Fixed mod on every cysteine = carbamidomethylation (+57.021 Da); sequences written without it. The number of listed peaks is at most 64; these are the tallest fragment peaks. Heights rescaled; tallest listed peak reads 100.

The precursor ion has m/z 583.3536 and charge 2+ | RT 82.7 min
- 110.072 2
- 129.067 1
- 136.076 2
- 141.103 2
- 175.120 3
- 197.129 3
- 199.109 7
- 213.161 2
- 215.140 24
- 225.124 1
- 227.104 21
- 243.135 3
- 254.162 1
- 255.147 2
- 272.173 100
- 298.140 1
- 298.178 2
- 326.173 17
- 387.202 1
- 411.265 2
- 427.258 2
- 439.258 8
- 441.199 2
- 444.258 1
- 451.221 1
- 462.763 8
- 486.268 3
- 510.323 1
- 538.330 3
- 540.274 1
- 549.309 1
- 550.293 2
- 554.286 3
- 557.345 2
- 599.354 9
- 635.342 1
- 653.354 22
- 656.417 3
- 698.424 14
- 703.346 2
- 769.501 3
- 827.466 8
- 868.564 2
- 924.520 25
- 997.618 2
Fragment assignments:
175.12: y1
769.50: y7
656.42: y6
557.35: y5
997.62: y9
868.56: y8
141.10: a2
444.26: y4
298.14: b3
Suggested sequence: APQ(+0.98)VLVLAPTR
Estimated probability: 0.85
Competing matches: none close
Modifications: deamidation on Q3
Calculated mass: 1164.6867 Da
Precursor error: +5.1 ppm
Intensity explained: 6%
Protein match: Nucleolar RNA helicase 2 (DDX21, Q9NR30)
Organism: Homo sapiens
Order not shown by the fragments: A1-P2, A8-T10

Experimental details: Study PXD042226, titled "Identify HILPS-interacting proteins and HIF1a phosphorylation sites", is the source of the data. The biological material was derived from Homo sapiens. Conditions of this sample: material: RNA pull-down eluate; treatment: bait: biotinylated sense HILPS RNA. Enzyme used for proteolysis: trypsin. Acquisition: HCD on Q Exactive.